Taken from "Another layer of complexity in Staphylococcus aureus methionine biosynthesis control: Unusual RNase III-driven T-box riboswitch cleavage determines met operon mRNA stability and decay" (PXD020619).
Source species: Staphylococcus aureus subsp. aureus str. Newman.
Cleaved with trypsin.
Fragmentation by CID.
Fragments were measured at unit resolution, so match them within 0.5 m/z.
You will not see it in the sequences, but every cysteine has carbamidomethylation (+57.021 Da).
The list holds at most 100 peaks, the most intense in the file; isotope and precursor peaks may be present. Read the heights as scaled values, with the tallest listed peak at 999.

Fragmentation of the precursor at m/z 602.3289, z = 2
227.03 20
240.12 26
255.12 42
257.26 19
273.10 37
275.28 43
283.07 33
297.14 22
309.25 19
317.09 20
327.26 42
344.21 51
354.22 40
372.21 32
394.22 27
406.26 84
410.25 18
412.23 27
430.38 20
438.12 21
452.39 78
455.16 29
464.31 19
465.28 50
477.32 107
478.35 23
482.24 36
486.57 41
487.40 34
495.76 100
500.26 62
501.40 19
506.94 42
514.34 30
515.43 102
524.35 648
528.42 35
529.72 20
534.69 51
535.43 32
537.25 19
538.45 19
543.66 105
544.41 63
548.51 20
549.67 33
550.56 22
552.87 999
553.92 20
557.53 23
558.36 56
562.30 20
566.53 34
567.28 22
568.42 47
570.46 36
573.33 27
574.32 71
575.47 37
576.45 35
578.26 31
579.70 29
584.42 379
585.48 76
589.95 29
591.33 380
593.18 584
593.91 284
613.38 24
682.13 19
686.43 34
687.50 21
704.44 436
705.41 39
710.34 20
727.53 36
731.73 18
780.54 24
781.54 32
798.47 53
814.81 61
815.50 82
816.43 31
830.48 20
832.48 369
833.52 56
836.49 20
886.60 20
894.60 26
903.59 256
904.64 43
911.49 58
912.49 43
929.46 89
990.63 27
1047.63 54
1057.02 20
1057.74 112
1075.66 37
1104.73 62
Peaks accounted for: y2+ (275.28), y3+ (406.26), y4+ (477.32), y5+ (591.33), y6+ (704.44), y7+ (832.48), y8+ (903.59), y9+ (990.63), y9++ (495.76), y10+ (1047.63), y10++ (524.35), y11++ (552.87), b5+ (372.21), b6+ (500.26), b7+ (613.38), b8+ (727.53), b9+ (798.47), b10+ (929.46), b11+ (1057.74), y2-H2O+ (257.26), y5-H2O+ (573.33), y5-NH3+ (574.32), y7-NH3+ (815.50), y10-H2O++ (515.43), b4-H2O+ (283.07), b5-H2O+ (354.22), b6-H2O+ (482.24), b8-NH3+ (710.34), b10-H2O+ (911.49), a5+ (344.21), prec-H2O++ (593.18), y4+ 13C (478.35), b6+ 13C (501.40), y6+ 13C (705.41), y7-NH3+ 13C (816.43), y7+ 13C (833.52), y8+ 13C (904.64)
First choice: VGGSAQINAMKK
Estimated confidence: confident, 99%
PTMs: none | Formula: C50H90N16O16S | Calculated monoisotopic mass: 1202.6441 Da | Matched intensity: 66% | Backbone bonds with an ion: 11 of 11 | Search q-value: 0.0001 | From protein: ATP synthase subunit alpha (atpA, A6QIU9) | Position in protein: 366-377 | Taxon: Staphylococcus aureus | Precursor neutral mass: 1202.643 Da